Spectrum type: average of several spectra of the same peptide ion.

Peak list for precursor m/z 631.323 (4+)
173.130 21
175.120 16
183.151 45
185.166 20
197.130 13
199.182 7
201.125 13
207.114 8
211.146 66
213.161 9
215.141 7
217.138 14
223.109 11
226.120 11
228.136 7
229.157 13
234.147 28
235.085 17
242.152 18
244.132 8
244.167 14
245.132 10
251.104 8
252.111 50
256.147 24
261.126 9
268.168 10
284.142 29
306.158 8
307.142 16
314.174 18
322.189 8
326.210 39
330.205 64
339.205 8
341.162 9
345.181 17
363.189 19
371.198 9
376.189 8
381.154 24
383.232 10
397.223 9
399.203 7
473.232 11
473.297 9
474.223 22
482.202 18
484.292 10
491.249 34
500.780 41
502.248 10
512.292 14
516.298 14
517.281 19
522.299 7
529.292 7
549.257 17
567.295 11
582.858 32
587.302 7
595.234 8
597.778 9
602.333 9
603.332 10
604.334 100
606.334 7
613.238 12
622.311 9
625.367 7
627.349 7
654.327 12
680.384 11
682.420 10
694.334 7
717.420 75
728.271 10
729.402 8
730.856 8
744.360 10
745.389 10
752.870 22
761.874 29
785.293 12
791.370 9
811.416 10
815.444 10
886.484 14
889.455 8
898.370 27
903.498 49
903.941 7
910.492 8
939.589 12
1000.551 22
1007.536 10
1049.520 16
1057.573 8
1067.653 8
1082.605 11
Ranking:
1. NHETMN[Deamidated]GIKAPIGTGPWILQESK: 99%
Matched intensity: 55% | Bonds covered: 17 of 22 | Order not shown by the fragments: N1-H2, K9-A10, P11-I12, G13-T14, S22-K23
Fragment ions: 183.151 is int(PI-CO) | 211.146 is int(PI) | 234.147 is y2+ | 235.085 is b2-NH3+ | 242.152 is int(LQ) | 252.111 is b2+ | 256.147 is int(PW-CO) | 268.168 is int(PIG) | 284.142 is int(PW) | 339.205 is int(APIG) | 341.162 is int(GPW) | 345.181 is y3-H2O+ | 363.189 is y3+ | 371.198 is int(LQE) | 381.154 is b3+ | 397.223 is int(PWI) | 473.232 is y4-H2O+ | 474.223 is y4-NH3+ | 482.202 is b4+ | 491.249 is y4+ | 500.780 is y8++ | 529.292 is y9++ | 549.257 is b10++ | 587.302 is y5-NH3+ | 595.234 is b5-H2O+ | 604.334 is y5+ | 613.238 is b5+ | 654.327 is b12++ | 717.420 is y6+ | 728.271 is b6+ | 752.870 is b15-H2O++ | 761.874 is b15++ | 785.293 is b7+ | 898.370 is b8+ | 903.498 is y7+ | 1000.551 is y8+ | 1057.573 is y9+

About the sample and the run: Organism: Escherichia coli. Fragmentation | HCD.